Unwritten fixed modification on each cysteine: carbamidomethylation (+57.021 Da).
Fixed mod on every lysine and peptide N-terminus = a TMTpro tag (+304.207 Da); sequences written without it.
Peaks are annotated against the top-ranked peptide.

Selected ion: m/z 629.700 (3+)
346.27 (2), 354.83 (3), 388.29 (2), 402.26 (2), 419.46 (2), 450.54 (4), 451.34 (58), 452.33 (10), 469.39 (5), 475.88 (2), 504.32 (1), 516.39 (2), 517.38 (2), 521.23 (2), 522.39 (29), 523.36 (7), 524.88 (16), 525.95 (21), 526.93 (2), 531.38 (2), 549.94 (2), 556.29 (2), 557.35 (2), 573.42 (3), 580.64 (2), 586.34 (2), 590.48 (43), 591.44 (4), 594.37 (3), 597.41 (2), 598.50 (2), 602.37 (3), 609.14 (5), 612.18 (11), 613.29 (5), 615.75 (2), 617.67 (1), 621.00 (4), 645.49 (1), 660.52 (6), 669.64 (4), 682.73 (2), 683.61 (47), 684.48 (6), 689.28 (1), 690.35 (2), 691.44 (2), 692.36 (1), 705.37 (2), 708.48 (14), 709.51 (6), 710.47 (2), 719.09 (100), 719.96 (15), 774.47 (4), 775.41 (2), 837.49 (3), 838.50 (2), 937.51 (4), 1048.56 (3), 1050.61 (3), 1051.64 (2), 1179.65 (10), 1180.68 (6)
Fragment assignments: 451.34 is y1 +K | 522.39 is y2 +A | 708.48 is y3 +W | 354.83 is y3²⁺ | 837.49 is y4 +E | 557.35 is y6²⁺ +YL | 774.47 is b4 | 937.51 is b5 +Y | 469.39 is b5²⁺ | 1050.61 is b6 +L | 525.95 is b6²⁺ | 1179.65 is b7 +E | 590.48 is b7²⁺ | 683.61 is b8²⁺ +W | 719.09 is b9²⁺ +A | 691.44 is y3-NH3 | 452.33 is y1+i | 523.36 is y2+i | 709.51 is y3+i | 775.41 is b4+i | 838.50 is y4+i | 1051.64 is b6+i | 1180.68 is b7+i
Leading candidate: NILEYLEWAK
ID confidence: 99%
Also possible: none found
PTMs: only the fixed ones
Chemical formula: C77[13C]14H141N15[15N]4O23
Calculated mass: 1886.0799 Da
Bond coverage: 6 of 9
Neutral mass: 1886.078 Da

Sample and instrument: Organism: Homo sapiens. Proteins were digested with trypsin. Recorded with CID fragmentation (instrument: Orbitrap Eclipse). Fragment masses are of low resolution, good to about 0.5 m/z.